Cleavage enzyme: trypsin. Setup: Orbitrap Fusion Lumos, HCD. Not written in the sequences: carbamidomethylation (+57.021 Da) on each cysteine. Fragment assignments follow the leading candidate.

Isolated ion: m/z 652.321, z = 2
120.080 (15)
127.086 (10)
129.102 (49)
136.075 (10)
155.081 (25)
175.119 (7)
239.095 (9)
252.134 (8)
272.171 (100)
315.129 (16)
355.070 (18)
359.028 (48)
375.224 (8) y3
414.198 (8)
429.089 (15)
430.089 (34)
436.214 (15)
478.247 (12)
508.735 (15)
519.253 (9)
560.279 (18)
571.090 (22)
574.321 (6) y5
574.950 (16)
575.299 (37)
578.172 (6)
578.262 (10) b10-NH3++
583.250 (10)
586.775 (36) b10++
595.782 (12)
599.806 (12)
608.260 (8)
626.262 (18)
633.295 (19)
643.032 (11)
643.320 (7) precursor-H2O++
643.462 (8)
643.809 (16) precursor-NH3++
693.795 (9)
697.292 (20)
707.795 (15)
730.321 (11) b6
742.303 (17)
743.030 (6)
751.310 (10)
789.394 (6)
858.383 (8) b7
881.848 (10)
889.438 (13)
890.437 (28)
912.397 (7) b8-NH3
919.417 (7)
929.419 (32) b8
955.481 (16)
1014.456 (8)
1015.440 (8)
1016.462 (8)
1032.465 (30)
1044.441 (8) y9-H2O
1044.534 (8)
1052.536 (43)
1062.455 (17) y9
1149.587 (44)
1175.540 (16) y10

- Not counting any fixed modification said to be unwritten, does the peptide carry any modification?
  The answer is no.

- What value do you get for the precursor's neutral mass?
  M = (m/z − 1.00728) × 2 = 1302.627 Da.

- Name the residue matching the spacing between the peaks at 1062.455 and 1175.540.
  The separation is 113.085, consistent with leucine or isoleucine (L/I) at residue mass 113.084.

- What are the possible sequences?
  {"KLEEDDQAKDI": "firm"}

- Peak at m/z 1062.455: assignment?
  The peak at m/z 1062.455 is the ion y9, which here means the last 9 residues (EEDDQAKDI), charge 1+.

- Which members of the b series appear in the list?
  b6, b7, b8 and b10.

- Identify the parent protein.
  YEATS domain-containing protein 4 (YEATS4, O95619), residues 217 to 227.